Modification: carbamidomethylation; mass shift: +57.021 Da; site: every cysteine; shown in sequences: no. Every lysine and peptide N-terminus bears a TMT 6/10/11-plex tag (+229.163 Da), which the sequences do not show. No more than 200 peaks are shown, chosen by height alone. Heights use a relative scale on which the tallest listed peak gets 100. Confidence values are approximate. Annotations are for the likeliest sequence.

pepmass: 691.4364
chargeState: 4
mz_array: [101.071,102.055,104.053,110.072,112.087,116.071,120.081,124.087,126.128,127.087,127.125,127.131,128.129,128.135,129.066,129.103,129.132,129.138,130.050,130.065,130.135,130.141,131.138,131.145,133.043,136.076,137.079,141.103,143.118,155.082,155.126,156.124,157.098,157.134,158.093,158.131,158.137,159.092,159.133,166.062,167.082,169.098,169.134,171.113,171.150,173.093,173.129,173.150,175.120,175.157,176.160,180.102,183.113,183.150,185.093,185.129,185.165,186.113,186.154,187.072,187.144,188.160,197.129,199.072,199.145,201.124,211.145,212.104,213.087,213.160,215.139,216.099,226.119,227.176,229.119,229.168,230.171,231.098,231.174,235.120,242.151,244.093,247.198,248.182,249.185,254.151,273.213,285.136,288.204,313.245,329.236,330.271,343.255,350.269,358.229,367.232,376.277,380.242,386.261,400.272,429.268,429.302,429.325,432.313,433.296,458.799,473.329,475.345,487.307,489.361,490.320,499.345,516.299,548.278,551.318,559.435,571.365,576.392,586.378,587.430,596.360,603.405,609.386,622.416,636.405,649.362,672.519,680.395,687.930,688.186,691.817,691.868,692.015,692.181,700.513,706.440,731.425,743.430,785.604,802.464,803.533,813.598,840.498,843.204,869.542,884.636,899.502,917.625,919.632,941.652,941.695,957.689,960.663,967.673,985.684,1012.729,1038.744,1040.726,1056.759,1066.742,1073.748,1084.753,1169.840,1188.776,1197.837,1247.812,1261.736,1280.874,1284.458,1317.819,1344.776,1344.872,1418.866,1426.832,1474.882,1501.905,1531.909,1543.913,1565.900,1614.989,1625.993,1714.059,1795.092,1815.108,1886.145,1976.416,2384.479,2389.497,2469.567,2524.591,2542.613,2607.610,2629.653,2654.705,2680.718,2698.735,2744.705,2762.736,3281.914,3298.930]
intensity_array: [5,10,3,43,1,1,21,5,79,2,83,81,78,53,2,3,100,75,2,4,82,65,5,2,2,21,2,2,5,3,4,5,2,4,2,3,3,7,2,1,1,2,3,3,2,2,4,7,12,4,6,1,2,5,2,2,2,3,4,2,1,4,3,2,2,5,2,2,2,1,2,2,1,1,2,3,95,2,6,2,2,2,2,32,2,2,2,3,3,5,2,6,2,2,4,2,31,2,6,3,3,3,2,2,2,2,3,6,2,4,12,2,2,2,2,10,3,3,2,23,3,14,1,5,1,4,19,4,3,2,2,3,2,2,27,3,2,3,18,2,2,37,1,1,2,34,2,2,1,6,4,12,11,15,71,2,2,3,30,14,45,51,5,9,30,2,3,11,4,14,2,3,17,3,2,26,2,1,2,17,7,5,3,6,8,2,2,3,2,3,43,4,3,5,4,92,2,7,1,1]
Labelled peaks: y1 +K = 376.277, y2 +N = 490.320, y3 +L = 603.405, y4 +K = 960.663, y5 +I = 1073.748, y6 +D = 1188.776, y7 +E = 1317.819, y8 +T = 1418.866, y9 +M[+15.9949] = 1565.900, b1 +K = 587.430, b2 +I = 700.513, b3 +I = 813.598, b4 +A = 884.636, b5 +T = 985.684, b6 +V = 1084.753, b7 +L = 1197.837, b8 +M[+15.9949] = 1344.872, y3-NH3 = 586.378, y9-CH4SO = 1501.905, y10-CH4SO = 1614.989, y11-CH4SO = 1714.059, y12-CH4SO = 1815.108, y13-CH4SO = 1886.145, b5-H2O = 967.673, b6-H2O = 1066.742, b8-CH4SO = 1280.874, b11-CH4SO = 1625.993, a1 = 559.435, a2 = 672.519, a3 = 785.604, a5 = 957.689, a6 = 1056.759, a7 = 1169.840, precursor = 2762.736, int. AT-H2O = 155.082, int. IA-CO = 157.134, int. AT = 173.093, int. TV-CO = 173.129, int. TV-H2O = 183.113, int. IA = 185.129, int. VL-CO = 185.165, int. TV = 201.124, int. TE-H2O = 213.087, int. VL = 213.160, int. II = 227.176, int. DI = 229.119, int. TE = 231.098, Imm-E = 102.055, Imm-M = 104.053, whole tag = 230.171, reporter = 126.128, reporter = 127.125, reporter = 127.131, reporter = 128.129, reporter = 128.135, reporter = 129.132, reporter = 129.138, reporter = 130.135, reporter = 130.141, reporter = 131.138, reporter = 131.145, whole tag iso1 = 231.174
Sequence: KIIATVLM[+15.9949]TEDIKLNK (prob. 0.99)
Modified residues: oxidation on M8
Calculated monoisotopic mass: 2761.7162 Da
Mass error: +0.1 ppm
Explained intensity: 71%
Backbone bonds with an ion: 15 of 15
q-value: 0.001
Protein: Eukaryotic translation initiation factor 4 gamma 1 (EIF4G1, Q04637)
Position in protein: 714-729
Taxon: Homo sapiens
Order not shown by the fragments: none

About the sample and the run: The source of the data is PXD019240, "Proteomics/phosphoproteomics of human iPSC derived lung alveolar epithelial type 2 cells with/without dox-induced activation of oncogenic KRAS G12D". Source species: Homo sapiens. Tryptic digestion, TMT 10-plex labelling of eight samples, pooling, basic reversed-phase HPLC into 12 fractions; each fraction analysed directly for proteome and after phosphopeptide enrichment; HCD on Q Exactive HF-X; MaxQuant/Andromeda peak lists. Experimental condition: strain: iPSC line with NKX2-1 GFP and SFTPC tdTomato reporters; material: iPSC-derived alveolar epithelial type 2 cells; genotype: doxycycline-inducible KRAS G12D in AAVS1; extract: whole proteome; tmt mix: doxycycline vs vehicle. Digest: trypsin. What were the spectra measured on? Q Exactive HF-X. Multiply charged fragments may be listed at their singly charged m/z, since the data were charge-deconvoluted.